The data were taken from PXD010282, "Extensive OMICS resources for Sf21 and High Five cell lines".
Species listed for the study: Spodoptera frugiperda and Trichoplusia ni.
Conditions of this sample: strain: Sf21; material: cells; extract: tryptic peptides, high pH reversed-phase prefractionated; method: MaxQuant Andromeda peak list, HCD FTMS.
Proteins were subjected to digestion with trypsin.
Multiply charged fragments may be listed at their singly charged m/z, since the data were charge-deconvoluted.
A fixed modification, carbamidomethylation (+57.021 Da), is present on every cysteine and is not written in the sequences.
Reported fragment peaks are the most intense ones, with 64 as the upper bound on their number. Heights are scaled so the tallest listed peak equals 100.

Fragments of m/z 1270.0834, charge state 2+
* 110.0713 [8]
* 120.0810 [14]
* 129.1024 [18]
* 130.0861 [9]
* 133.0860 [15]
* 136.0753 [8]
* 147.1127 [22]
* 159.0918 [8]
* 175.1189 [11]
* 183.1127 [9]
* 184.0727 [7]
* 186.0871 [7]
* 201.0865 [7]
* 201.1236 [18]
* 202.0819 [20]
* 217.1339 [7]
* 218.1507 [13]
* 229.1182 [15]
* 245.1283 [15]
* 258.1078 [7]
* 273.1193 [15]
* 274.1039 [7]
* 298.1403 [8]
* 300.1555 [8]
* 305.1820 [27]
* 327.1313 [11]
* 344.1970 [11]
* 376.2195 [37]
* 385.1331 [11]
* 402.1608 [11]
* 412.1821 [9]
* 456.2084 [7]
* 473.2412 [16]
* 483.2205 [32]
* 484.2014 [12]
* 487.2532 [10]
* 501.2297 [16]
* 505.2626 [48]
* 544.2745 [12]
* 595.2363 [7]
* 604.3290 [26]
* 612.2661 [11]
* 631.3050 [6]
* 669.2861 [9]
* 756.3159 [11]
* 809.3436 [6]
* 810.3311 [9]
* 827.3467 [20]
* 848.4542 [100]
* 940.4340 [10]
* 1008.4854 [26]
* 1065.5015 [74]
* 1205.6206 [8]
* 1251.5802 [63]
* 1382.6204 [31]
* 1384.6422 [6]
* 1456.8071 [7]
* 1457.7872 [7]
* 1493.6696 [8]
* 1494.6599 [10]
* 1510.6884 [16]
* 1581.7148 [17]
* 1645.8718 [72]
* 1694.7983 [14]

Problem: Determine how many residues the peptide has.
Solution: It has 24 residues.

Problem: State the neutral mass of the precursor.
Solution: A neutral mass of 2538.152 Da follows from (m/z − 1.00728) × 2.

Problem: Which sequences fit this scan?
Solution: EVSNAEGSALAQMWGCPFVEASAK - 99%

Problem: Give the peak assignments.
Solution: 120.0810 Imm-F, 129.1024 y1-H2O, 130.0861 y1-NH3, 147.1127 y1, 159.0918 Imm-W, 184.0727 internal SN-H2O, 186.0871 internal NA, 201.0865 internal AE, 201.1236 a2, 202.0819 internal SN, 217.1339 internal PF-CO, 218.1507 y2, 229.1182 b2, 245.1283 internal PF, 258.1078 internal AEG, 273.1193 internal SNA, 274.1039 internal EGS, 298.1403 b3-H2O, 300.1555 internal VEA, 305.1820 y3, 344.1970 internal PFV, 376.2195 y4, 402.1608 internal SNAE, 412.1821 b4-H2O, 473.2412 internal PFVE, 483.2205 b5-H2O, 484.2014 b5-NH3, 487.2532 y5-H2O, 501.2297 b5, 505.2626 y5, 544.2745 internal PFVEA, 604.3290 y6, 612.2661 b6-H2O, 631.3050 internal PFVEAS, 669.2861 b7-H2O, 756.3159 b8-H2O, 827.3467 b9-H2O, 848.4542 y8, 940.4340 b10-H2O, 1008.4854 y9, 1065.5015 y10, 1251.5802 y11, 1382.6204 y12, 1493.6696 y13-NH3, 1510.6884 y13, 1581.7148 y14, 1694.7983 y15

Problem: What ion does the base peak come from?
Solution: The identity of the m/z 848.4542 peak is y8: the last 8 residues (PFVEASAK), charge 1+.